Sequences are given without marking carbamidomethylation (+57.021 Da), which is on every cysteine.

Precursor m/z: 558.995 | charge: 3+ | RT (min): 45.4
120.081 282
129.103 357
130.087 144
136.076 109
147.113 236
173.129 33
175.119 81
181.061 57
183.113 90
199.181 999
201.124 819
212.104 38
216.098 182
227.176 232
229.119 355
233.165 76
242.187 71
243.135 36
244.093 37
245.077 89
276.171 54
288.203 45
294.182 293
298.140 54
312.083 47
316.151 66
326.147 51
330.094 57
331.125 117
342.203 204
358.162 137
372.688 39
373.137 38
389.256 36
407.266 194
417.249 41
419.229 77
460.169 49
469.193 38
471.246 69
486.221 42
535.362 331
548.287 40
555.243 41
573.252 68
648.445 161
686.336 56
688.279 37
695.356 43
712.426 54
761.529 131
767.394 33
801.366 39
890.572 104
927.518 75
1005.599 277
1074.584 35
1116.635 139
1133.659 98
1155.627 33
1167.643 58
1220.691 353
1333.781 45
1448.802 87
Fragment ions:
| m/z | ion |
|---|---|
| 147.113 | y1 |
| 294.182 | y2 |
| 407.266 | y3 |
| 535.362 | y4 |
| 648.445 | y5 |
| 761.529 | y6 |
| 890.572 | y7 |
| 1005.599 | y8 |
| 1133.659 | y9 |
| 1220.691 | y10 |
| 1333.781 | y11 |
| 1448.802 | y12 |
| 227.176 | b2 |
| 342.203 | b3 |
| 129.103 | y1-H2O |
| 130.087 | y1-NH3 |
| 276.171 | y2-H2O |
| 389.256 | y3-H2O |
| 1116.635 | y9-NH3 |
| 767.394 | b7-H2O |
| 199.181 | a2 |
| 173.129 | int LS-CO |
| 183.113 | int LS-H2O |
| 201.124 | int LS |
| 216.098 | int SQ |
| 229.119 | int LD |
| 242.187 | int IK |
| 243.135 | int EL |
| 244.093 | int QD |
| 245.077 | int DE |
| 298.140 | int DLS-H2O |
| 316.151 | int DLS |
| 331.125 | int SQD |
| 358.162 | int DEL |
| 373.137 | int QDE |
| 460.169 | int SQDE |
| 471.246 | int DELI |
| 486.221 | int QDEL |
| 120.081 | immonium F |
Candidate peptides:
- LLDLSQDELIKLFK 99%
Chemical formula: C78H131N17O23
Taxon: Plasmodium falciparum
Stretches of unproven order: none

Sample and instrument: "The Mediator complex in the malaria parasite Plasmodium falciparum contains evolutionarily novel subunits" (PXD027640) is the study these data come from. The sample was prepared from Plasmodium falciparum 3D7. Experimental condition: strain: 3D7; genotype: PfMed31 HA-tagged; treatment: bait: PfMed31-HA. enzyme=trypsin. Spectra were acquired on Q Exactive.